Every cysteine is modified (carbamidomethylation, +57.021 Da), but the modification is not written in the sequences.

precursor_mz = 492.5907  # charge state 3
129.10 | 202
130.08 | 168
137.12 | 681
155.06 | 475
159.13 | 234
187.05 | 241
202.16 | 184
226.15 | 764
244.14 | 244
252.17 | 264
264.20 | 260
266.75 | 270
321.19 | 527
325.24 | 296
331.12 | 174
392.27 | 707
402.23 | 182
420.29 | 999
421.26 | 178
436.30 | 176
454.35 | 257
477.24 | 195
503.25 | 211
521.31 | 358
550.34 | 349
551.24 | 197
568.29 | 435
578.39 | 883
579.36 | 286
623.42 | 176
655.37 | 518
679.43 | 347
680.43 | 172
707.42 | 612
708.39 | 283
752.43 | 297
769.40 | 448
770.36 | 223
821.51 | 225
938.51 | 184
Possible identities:
1) R(+10.01)PGVTGENSNEVAK(+8.01) | secure
Formula: C47[13C]12H100N14[15N]6O23 | Calculated mass: 1474.7495 Da | Precursor error: +0.5 ppm | Bond coverage: 11 of 13 | Protein: Pogo transposable element with ZNF domain (POGZ, Q7Z3K3) | Position in protein: 306-319 | Organism: Homo sapiens | Residues the ladder does not order: R1-P2, G6-E7
Explained peaks: y1-H2O = 137.12, y1 = 155.06, y2 = 226.15, b2 = 264.20, b3 = 321.19, y3 = 325.24, a4 = 392.27, b4-H2O or b8-H2O++ = 402.23, b4 = 420.29, b4 13C = 421.26, y4-H2O = 436.30, y4 = 454.35, b5 = 521.31, y5-H2O or a6 = 550.34, y5 = 568.29, y11++ or b6 = 578.39, y6 = 655.37, b7 = 707.42, b7 13C = 708.39, y7 = 769.40, y7 13C = 770.36, b8 = 821.51

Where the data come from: Sample species: Homo sapiens. What were the spectra measured on? Orbitrap Fusion. Fragments were measured at unit resolution, so match them within 0.5 m/z.